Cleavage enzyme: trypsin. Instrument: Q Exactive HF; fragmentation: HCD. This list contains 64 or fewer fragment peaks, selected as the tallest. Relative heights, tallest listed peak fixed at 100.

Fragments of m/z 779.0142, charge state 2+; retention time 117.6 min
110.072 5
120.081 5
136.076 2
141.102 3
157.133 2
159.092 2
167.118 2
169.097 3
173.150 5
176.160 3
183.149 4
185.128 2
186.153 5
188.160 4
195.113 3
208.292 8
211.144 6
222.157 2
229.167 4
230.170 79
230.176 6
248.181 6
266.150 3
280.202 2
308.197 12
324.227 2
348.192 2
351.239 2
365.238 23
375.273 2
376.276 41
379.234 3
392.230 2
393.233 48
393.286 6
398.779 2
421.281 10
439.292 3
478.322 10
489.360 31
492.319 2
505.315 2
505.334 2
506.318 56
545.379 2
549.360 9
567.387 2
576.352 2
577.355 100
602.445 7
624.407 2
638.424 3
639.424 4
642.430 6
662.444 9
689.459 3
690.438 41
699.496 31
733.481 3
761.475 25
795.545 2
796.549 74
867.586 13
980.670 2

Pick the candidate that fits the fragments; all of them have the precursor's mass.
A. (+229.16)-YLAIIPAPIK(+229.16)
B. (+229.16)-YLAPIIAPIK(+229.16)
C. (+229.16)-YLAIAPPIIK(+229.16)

The answer is (+229.16)-YLAIAPPIIK(+229.16), option C.

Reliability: very high
Peak annotations: y1 (376.276), y2 (489.360), y3 (602.445), y4 (699.496), y5 (796.549), y5(2+) (398.779), y6 (867.586), y7 (980.670), b1 (393.233), b2 (506.318), b3 (577.355), b4 (690.438), b5 (761.475), a1 (365.238), a2 (478.322), a3 (549.360), a4 (662.444), a5 (733.481), int. AP-CO (141.102), int. LA-CO (157.133), int. PP-CO (167.118), int. AP (169.097), int. PI-CO (183.149), int. LA (185.128), int. PP (195.113), int. PI (211.144), int. APP (266.150), int. PPI (308.197), int. PII (324.227), int. IAPP (379.234), int. PPII (421.281), Imm-Y (136.076), cleaved tag (230.170)